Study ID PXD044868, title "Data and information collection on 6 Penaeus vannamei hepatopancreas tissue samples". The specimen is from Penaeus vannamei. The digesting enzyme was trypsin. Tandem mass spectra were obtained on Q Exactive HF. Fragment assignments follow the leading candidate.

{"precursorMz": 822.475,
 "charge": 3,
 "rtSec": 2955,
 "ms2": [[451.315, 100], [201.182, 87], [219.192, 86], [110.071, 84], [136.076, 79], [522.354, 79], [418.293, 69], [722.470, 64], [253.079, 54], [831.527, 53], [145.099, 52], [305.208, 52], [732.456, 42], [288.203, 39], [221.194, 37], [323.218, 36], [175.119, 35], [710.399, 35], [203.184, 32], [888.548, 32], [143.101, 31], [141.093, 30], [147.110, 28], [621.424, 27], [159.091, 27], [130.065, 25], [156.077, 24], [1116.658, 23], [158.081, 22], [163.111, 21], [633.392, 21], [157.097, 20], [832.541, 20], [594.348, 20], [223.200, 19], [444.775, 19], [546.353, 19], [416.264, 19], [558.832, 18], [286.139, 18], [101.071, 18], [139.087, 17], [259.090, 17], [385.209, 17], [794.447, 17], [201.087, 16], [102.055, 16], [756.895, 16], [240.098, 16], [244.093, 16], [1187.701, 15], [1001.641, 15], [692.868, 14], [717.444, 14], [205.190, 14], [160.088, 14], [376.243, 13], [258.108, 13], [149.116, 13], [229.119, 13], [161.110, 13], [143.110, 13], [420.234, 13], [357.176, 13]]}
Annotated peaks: 451.32: y1, 522.35: y2, 621.42: y3, 722.47: y4, 418.29: b1, 546.35: b3, 633.39: b4, 732.46: b5, 831.53: b6, 888.55: b7, 1001.64: b8, 1116.66: b9, 1187.70: b10, 258.11: int DAA, 286.14: int GLD, 357.18: int ENI, 385.21: int VGLD, 102.06: E immonium
Likeliest peptide: (+304.21)-LGASVVGLDAAEENITVAK(+304.21)
Chance of being right: 0.99
Elemental formula: C94[13C]14H185N27[15N]2O35; Neutral mass: 2464.403 Da; Order not fixed by the main ion series: G2-A3, A11-I15